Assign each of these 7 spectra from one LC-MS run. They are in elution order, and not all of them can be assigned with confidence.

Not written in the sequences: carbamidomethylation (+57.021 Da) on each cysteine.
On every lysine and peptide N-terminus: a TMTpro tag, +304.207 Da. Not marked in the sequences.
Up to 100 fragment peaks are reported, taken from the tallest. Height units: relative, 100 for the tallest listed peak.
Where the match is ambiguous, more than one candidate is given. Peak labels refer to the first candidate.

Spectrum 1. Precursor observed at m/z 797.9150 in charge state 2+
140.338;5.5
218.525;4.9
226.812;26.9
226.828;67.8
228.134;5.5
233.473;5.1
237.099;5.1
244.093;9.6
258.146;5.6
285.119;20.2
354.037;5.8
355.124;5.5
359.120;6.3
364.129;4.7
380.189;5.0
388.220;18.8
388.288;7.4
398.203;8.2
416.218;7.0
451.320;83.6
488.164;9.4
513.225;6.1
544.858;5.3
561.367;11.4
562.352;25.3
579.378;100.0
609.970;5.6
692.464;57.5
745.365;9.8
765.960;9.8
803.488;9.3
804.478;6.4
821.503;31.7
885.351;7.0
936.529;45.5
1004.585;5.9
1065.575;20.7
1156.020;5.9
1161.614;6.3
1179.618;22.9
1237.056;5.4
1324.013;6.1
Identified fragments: none made
First choice: unassigned

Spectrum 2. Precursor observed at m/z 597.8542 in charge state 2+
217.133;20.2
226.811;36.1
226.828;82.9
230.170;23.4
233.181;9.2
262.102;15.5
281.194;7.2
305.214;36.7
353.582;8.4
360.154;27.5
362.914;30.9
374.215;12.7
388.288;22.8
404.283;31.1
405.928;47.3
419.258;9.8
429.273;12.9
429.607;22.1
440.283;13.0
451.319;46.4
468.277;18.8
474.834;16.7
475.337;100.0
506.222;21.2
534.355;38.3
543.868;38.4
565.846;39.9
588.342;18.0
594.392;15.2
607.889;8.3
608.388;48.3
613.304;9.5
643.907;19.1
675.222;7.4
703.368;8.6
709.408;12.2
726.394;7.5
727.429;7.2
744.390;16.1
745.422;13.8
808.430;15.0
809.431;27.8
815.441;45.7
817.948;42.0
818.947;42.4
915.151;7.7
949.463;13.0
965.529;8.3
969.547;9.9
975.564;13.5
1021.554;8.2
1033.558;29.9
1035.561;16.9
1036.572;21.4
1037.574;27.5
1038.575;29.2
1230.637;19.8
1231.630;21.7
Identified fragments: none made
First choice: no peptide assigned

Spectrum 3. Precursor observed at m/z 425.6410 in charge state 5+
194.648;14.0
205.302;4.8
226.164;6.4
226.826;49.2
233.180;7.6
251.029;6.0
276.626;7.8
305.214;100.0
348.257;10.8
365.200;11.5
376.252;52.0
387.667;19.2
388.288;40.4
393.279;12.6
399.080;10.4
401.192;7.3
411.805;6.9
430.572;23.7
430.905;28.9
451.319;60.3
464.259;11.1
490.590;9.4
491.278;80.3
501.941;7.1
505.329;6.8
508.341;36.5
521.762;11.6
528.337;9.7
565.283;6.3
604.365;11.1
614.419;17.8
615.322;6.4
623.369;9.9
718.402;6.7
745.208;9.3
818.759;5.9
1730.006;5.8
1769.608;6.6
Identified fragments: none made
First choice: unassigned

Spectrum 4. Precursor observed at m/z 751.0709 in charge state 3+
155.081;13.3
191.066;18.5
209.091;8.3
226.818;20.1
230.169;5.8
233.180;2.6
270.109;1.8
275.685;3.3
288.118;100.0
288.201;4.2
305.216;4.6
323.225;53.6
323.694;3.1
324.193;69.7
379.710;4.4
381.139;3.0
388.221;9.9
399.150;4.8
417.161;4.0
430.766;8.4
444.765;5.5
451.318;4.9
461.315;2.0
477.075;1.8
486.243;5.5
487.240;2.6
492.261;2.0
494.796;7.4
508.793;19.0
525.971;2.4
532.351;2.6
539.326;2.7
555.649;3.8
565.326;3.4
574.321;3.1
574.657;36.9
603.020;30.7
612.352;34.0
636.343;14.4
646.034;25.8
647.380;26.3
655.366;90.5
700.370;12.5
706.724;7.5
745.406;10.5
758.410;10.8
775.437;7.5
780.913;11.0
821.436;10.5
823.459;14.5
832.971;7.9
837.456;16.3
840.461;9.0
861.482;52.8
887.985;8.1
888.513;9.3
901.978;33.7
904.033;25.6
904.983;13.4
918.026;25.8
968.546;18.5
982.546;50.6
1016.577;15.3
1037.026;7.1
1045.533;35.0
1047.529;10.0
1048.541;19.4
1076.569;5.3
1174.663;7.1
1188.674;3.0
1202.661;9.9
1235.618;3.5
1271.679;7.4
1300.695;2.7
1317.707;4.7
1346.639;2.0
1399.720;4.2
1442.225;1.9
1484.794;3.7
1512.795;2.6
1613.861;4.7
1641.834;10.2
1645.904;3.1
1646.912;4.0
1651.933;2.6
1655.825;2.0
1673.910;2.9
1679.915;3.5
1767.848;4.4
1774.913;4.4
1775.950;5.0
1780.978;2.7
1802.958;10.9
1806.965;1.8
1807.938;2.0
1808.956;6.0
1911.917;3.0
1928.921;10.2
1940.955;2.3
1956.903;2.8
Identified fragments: none made
First choice: unknown

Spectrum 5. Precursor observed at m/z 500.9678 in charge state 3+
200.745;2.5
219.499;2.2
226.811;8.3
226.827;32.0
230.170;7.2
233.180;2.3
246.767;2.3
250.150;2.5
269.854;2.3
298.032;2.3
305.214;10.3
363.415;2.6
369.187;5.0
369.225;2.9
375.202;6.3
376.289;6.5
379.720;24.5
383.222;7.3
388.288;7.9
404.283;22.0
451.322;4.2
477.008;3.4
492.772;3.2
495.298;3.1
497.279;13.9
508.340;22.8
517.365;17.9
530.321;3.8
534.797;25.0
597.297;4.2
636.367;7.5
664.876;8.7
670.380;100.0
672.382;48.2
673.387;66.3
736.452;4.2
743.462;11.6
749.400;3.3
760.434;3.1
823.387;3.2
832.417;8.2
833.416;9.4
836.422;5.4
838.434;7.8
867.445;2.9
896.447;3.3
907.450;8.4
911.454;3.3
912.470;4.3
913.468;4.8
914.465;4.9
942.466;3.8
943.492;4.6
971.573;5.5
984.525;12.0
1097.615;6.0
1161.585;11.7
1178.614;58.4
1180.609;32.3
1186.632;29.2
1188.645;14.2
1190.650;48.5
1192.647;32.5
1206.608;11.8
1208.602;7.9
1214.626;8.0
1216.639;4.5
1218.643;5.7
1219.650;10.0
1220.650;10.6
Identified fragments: none made
First choice: no confident match

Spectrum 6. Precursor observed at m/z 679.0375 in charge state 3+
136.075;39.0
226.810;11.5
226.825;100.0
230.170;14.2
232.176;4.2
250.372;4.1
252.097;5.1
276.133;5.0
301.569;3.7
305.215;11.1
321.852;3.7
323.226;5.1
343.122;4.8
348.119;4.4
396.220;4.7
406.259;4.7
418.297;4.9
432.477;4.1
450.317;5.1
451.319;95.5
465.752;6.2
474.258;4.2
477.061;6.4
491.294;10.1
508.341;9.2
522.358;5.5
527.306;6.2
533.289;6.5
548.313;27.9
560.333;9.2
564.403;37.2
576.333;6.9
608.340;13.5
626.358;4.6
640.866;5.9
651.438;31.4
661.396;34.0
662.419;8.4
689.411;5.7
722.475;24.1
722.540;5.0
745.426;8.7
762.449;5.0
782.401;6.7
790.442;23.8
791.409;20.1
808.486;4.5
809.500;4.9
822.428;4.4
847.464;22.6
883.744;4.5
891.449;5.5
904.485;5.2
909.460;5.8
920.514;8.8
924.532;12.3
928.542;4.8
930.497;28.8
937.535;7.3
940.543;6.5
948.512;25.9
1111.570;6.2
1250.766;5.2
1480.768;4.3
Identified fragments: none made
First choice: not identified

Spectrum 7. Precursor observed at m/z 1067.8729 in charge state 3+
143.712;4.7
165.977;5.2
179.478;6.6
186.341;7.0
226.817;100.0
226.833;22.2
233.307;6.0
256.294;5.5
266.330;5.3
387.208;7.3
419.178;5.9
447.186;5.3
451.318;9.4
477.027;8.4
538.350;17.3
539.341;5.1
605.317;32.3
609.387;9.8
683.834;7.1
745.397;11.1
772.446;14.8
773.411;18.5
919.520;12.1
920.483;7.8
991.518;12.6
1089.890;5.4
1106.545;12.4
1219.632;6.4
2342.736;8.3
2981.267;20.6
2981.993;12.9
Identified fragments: none made
First choice: none found

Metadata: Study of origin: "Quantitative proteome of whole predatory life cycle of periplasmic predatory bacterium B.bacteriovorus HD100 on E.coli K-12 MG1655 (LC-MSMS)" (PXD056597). Species of origin: Bdellovibrio bacteriovorus HD100. Digest: trypsin. Tandem mass spectra were obtained on Orbitrap Fusion Lumos.